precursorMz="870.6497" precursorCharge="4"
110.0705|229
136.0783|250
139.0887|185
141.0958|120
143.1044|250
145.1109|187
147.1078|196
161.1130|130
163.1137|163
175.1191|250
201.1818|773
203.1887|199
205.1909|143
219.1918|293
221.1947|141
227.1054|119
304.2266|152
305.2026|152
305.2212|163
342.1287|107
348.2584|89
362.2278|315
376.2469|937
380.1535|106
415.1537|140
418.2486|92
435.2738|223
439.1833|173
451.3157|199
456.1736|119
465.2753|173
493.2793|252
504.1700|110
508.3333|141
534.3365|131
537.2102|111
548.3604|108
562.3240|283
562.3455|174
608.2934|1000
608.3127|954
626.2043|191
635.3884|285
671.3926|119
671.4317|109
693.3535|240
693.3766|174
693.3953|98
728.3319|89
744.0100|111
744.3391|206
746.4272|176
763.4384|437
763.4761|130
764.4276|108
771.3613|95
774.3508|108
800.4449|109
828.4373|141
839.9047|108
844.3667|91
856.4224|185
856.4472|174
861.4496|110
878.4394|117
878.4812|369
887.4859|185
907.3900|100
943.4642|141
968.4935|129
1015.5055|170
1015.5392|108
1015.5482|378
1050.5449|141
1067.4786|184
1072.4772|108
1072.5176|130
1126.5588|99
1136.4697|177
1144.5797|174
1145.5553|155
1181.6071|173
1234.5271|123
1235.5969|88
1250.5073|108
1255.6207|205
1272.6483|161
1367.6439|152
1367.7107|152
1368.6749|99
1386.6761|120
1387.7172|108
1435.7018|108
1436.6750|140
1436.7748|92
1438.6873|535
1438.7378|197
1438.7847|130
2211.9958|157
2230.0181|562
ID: [iTRAQ8plex]-GMDPSDDNNPPEDNYQNQEHDQSLFLR, 99%
Modifications: an iTRAQ 8-plex tag on the N-terminus | Chemical formula: C138[13C]7H215N42[15N]O55S | Precursor mass error: +12.1 ppm | Explained intensity: 35% | Stretches of unproven order: P4-N8, P10-Q16, F25-L26
Identified fragments:
- 608.2934: b3
- 2230.0181: y18
- 763.4384: y6
- 878.4812: y7
- 362.2278: b1
- 635.3884: y5
- 493.2793: b2
- 136.0783: Y immonium
- 175.1191: y1
- 110.0705: H immonium
- 435.2738: y3
- 744.3391: y18^3+ 13C
- 1255.6207: y10-17
- 1136.4697: b8
- 746.4272: y6-17
- 1144.5797: y9
- 439.1833: int PPED
- 465.2753: a2
- 1272.6483: y10
- 2211.9958: y18-18
- 1386.6761: y11
- 456.1736: int PEDN
- 744.0100: y18^3+
- 861.4496: y7-17
- 548.3604: y4
- 1015.5392: y8
- 1250.5073: b9
- 342.1287: int PED
- 1126.5588: y9-18
- 1368.6749: y11-18
- 418.2486: y3-17

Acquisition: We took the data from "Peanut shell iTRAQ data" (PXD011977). Sampled organism(s): Arachis hypogaea. Proteins were digested with trypsin. These spectra were measured on TripleTOF 5600.